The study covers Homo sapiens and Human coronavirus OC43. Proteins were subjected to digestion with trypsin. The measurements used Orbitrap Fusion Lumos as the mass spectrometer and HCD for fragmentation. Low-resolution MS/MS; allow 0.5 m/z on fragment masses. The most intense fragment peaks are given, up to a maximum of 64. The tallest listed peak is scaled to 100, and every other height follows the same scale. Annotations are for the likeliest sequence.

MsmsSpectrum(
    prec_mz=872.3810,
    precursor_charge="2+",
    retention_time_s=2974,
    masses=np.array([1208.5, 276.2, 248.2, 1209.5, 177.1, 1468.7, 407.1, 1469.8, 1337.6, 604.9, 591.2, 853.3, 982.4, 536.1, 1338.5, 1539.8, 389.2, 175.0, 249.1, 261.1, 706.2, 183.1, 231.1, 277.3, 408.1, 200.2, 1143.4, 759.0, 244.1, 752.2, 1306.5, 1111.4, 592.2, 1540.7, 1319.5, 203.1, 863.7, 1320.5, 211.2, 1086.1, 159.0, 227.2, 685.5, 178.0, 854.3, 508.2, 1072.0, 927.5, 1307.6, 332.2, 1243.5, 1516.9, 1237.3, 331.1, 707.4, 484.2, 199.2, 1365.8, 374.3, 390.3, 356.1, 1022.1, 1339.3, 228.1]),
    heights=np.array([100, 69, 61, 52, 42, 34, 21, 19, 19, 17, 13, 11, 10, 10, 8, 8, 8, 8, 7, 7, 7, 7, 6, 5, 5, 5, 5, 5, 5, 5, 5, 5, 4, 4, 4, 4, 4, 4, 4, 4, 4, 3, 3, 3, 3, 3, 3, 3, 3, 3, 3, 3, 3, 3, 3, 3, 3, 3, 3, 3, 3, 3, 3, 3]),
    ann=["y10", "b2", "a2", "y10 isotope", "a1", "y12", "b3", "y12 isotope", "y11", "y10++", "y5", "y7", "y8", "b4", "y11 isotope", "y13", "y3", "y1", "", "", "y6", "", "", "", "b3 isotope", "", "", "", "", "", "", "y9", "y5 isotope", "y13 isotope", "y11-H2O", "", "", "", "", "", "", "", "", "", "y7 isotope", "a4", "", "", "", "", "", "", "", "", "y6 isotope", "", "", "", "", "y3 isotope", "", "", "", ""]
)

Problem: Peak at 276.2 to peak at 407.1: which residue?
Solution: The observed gap, 130.9, agrees with the residue mass of methionine (M), 131.0.

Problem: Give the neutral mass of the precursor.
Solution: The m/z less the proton mass (1.00728), all multiplied by 2, is 1742.747 Da.

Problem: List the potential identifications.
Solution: {"(+57.02)-FAMEPEEFDSDTLR": 0.85}

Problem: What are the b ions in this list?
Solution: b2, b3 and b4.

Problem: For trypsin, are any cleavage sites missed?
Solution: No missed sites.